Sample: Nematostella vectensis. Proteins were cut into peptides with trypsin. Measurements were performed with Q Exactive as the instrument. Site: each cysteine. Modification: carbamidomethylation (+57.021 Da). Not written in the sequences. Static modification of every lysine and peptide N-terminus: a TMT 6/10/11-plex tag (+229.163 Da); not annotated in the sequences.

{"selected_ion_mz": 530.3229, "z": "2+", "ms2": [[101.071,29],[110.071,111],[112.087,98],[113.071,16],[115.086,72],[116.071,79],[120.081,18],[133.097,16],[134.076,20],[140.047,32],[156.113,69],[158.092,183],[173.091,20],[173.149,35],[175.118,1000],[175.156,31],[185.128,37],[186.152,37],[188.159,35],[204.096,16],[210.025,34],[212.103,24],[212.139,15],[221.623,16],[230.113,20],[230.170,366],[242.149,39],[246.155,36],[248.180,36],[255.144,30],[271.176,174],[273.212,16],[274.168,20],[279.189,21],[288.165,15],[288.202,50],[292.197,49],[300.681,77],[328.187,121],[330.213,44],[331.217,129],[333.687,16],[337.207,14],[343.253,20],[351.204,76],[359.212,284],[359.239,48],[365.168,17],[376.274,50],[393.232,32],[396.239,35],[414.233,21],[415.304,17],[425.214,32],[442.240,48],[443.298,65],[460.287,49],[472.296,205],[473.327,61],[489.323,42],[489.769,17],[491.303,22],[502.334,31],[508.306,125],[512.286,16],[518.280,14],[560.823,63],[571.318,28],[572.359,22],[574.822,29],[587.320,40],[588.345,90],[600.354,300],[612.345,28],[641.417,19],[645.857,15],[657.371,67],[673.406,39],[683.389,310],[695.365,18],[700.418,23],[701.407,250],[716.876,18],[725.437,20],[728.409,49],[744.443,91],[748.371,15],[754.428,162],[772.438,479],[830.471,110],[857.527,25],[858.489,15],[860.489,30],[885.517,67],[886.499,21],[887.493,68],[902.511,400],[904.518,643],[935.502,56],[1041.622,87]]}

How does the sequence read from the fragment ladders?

The neutral mass is 1058.631 Da for the 2+ precursor at m/z 530.3229.

The y series goes from the C-terminus, and its starting value is water plus a proton (19.018):
y1 175.118: +156.100 = R
y2 288.202: +113.084 = L/I
y3 359.239: +71.037 = A
y4 460.287: +101.048 = T
y5 588.345: +128.058 = Q
From: last y ion; to: whole peptide (MH+); difference: 471.29 = a gap, perhaps E + L/I, after taking off the terminal +229.16

The b series is read from the N-terminus and starts from a proton (1.007):
b1 359.212: +358.205 = E with the terminal +229.16
b2 472.296: +113.084 = L/I
b3 600.354: +128.058 = Q
b4 701.407: +101.053 = T
b5 772.438: +71.031 = A
b6 885.517: +113.079 = L/I
Last b ion to MH+ minus water: 156.11 = R

The assignment is EIQTAIR, and calculation gives its mass as 1058.629 Da. These steps cannot tell L from I.

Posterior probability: 0.98
Labelled peaks:
- imm Q, 101.071
- imm R-NH3, 112.087
- y1-NH3, 158.092
- internal-TA, 173.091
- y1, 175.118
- internal-AI, 185.128
- internal-QT-H2O, 212.103
- internal-QT, 230.113
- cleaved tag, 230.170
- internal-IQ, 242.149
- y2-NH3, 271.176
- y2, 288.202
- a1, 331.217
- b1, 359.212
- y3, 359.239
- internal-IQTA, 414.233
- y4, 460.287
- b2, 472.296
- y5-NH3, 571.318
- a3, 572.359
- y5, 588.345
- b3, 600.354
- a4, 673.406
- b4-H2O, 683.389
- b4, 701.407
- a5, 744.443
- b5-H2O, 754.428
- b5, 772.438
- a6, 857.527
- b6, 885.517